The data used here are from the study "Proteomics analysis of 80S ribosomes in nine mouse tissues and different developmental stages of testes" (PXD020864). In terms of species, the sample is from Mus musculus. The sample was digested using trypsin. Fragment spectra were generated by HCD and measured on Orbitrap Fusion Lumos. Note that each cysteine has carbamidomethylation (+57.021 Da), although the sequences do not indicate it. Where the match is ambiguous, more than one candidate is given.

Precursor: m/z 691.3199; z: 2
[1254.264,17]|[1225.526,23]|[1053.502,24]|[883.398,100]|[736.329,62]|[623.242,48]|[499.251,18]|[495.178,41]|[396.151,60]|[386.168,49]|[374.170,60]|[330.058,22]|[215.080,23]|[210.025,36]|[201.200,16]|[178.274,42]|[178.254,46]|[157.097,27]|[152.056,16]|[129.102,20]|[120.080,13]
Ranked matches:
* [+43.0058]-LGDGLFLQCCR (prob. 90%)
Formula: C57H92N18O18S2
Explained intensity: 56%
Bonds covered: 7 of 10
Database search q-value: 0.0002
From protein: Isocitrate dehydrogenase [NAD] subunit gamma 1, mitochondrial (Idh3g, P70404)
Protein positions: 227-237
Fragment annotation: 495.178 = y3, 623.242 = y4, 736.329 = y5, 883.398 = y6, 1053.502 = y8, 1225.526 = y10, 157.097 = b1, 386.168 = b4, 499.251 = b5, 129.102 = a1, 120.080 = imm F